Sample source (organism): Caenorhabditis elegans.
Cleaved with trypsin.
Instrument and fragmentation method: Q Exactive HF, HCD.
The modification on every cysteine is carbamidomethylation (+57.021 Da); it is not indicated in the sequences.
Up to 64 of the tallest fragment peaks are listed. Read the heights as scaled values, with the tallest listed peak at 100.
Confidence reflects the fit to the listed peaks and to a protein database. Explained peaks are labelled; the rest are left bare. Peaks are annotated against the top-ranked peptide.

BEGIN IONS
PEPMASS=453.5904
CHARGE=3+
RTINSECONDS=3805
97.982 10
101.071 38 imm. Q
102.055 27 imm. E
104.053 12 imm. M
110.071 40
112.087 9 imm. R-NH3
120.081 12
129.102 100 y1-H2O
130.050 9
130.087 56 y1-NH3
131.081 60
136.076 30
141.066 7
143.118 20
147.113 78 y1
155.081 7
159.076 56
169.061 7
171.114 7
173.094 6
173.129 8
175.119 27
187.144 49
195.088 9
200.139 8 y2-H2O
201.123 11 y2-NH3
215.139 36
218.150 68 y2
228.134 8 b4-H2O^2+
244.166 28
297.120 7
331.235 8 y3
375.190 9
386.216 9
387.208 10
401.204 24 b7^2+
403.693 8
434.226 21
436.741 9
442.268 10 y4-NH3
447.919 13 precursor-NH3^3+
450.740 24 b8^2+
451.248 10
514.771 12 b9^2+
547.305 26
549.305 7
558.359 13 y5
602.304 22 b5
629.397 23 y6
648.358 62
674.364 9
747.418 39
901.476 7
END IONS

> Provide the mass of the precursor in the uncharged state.
Neutral mass: 1357.749 Da; formula: (m/z − 1.00728) × 3.

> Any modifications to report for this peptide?
None.

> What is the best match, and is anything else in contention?
  RKMGEQAVQLAK (0.99)

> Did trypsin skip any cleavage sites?
The sequence shows 2: after R1 and K2.

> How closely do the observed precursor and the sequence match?
Theoretical m/z = 453.5906, thus error = -0.5 ppm.